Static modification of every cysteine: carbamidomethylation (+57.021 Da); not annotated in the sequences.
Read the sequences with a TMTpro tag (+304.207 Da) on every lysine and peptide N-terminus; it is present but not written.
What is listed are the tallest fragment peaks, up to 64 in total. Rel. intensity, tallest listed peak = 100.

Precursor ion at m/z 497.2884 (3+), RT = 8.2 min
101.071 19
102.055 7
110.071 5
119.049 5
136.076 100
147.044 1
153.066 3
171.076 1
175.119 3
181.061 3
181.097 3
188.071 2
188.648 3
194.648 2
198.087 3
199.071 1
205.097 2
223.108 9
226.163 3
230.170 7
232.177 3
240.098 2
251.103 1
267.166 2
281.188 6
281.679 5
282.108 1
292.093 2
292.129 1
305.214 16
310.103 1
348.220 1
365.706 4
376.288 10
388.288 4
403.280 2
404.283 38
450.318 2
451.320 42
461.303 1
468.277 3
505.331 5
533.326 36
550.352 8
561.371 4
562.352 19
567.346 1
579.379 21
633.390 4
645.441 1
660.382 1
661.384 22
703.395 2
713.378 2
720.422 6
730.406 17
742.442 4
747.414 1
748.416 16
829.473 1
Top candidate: VEQSYQK (0.99)
Elemental formula: C54[13C]14H110N12[15N]4O20; Calculated mass: 1488.8433 Da; Precursor error: +0.0 ppm; Intensity explained: 81%; Bonds covered: 6 of 6; Protein: Microtubule-actin cross-linking factor 1, isoforms 1/2/3/4 (Macf1, Q9QXZ0); Location: 936-942; Protein's organism: Mus musculus; Precursor neutral mass: 1488.843 Da; Order not fixed by the main ion series: none
Marked peaks: 451.320 = y1 | 226.163 = y1^2 | 579.379 = y2 | 742.442 = y3 | 829.473 = y4 | 404.283 = b1 | 533.326 = b2 | 661.384 = b3 | 748.416 = b4 | 561.371 = y2-H2O | 562.352 = y2-NH3 | 281.679 = y2-NH3^2 | 730.406 = b4-H2O | 376.288 = a1 | 505.331 = a2 | 633.390 = a3 | 720.422 = a4 | 223.108 = SY-CO internal | 251.103 = SY internal | 292.129 = YQ internal | 101.071 = immonium Q | 102.055 = immonium E | 136.076 = immonium Y | 305.214 = tag ion

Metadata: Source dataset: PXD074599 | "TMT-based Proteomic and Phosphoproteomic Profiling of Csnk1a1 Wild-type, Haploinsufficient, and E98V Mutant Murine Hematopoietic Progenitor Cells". Sample species: Mus musculus. SDS lysis, PAC/SP3 Lys-C/trypsin digestion, TMTpro 16-plex labelling and pooling, Ti-IMAC phosphoenrichment, high-pH fractionation (46 proteome or 12 phospho fractions), Evosep One 60 SPD, Orbitrap Exploris 480 positive Top10 DDA with HCD. Recorded for this sample: material: hematopoietic progenitor cells; extract: total proteome; mixed genotypes: Csnk1a1 wild type, heterozygous floxed, haploinsufficient, E98V mutant; fraction: 28. The protein sample was treated with trypsin for digestion. Fragmentation by HCD; spectra measured on Orbitrap Exploris 480.